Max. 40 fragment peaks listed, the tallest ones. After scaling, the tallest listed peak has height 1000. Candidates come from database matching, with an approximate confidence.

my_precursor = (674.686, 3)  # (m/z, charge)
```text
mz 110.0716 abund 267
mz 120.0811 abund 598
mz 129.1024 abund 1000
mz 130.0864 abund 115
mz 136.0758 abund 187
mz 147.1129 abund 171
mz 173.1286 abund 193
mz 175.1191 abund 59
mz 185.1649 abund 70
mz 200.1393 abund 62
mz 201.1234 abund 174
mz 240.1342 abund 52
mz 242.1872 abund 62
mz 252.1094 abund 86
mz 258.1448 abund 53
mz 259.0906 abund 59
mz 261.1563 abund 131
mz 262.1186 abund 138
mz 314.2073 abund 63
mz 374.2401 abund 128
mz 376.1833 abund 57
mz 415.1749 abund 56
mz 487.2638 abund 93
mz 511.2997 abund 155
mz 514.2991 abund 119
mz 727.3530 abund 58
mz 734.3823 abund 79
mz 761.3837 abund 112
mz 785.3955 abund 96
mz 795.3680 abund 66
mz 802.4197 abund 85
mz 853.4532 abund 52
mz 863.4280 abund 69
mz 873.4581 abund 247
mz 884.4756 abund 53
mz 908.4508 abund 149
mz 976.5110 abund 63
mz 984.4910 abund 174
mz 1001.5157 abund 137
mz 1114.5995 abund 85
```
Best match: IKEEFNFLQAQYHNLK
Probability: 99%
Mods: none; Formula: C94H140N24O26; Theoretical neutral mass: 2021.0371 Da; Bond coverage: 9 of 15; Measured neutral mass: 2021.036 Da
Peak identities:
- y1-H2O, 129.1024
- imm(F), 120.0811
- imm(H), 110.0716
- y7, 873.4581
- imm(Y), 136.0758
- y8-NH3, 984.4910
- y1, 147.1129
- y4, 511.2997
- b7, 908.4508
- internal FN, 262.1186
- y8, 1001.5157
- y3, 374.2401
- y1-NH3, 130.0864
- b6, 761.3837
- y6-NH3, 785.3955
- internal HN, 252.1094
- y9, 1114.5995
- y6, 802.4197
- b2, 242.1872
- internal EE, 259.0906
- internal YHN, 415.1749
- internal KE, 258.1448
- internal KE-H2O, 240.1342

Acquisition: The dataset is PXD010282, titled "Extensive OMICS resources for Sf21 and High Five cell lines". The study's record names Spodoptera frugiperda and Trichoplusia ni. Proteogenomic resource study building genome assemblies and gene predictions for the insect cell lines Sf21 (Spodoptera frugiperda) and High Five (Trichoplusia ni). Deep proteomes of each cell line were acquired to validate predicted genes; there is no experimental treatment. Conditions of this sample: strain: Sf21; material: cells; extract: tryptic peptides, high pH reversed-phase prefractionated; method: MaxQuant Andromeda peak list, HCD FTMS. The protease used was trypsin. The software merged each recognised isotope cluster into one peak at charge 1.